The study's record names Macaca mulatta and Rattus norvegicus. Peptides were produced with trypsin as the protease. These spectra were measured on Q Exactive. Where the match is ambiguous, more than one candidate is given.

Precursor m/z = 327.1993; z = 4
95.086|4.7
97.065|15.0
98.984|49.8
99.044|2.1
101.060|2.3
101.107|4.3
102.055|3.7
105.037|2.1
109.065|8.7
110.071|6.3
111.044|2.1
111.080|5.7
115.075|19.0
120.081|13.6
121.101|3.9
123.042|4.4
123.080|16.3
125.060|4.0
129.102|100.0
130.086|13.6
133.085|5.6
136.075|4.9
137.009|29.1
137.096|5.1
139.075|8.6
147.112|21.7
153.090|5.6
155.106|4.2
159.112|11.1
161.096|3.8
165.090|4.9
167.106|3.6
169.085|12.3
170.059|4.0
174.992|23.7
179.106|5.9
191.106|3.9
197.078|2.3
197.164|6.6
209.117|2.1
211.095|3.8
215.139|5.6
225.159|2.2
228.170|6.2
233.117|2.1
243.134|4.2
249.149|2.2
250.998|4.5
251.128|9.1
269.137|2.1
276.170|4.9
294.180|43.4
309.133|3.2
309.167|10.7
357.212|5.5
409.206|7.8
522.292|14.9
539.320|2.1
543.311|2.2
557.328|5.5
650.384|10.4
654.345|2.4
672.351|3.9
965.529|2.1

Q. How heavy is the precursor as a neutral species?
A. Taking the proton mass 1.00728 off the m/z and then multiplying by 4 gives 1304.768 Da.

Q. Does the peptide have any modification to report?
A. Modifications to report: none.

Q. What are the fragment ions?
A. 147.112 = y1 +K, 294.180 = y2 +F, 409.206 = y3 +D, 522.292 = y4 +L, 650.384 = y5 +K, 965.529 = y8 +ESV, 228.170 = b2 +VK, 557.328 = b5 +IES, 129.102 = y1-H2O, 130.086 = y1-NH3, 276.170 = y2-H2O, 539.320 = b5-H2O, 357.212 = int. KLD, 101.107 = Imm-K, 102.055 = Imm-E, 120.081 = Imm-F

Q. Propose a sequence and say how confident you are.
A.
- VKIESVKLDFK	high

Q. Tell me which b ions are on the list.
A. b2 and b5.

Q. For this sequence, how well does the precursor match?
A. We calculate m/z 327.1999, so the error is -1.8 ppm.

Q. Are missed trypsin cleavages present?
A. The number of missed sites is 2: after K2 and K7.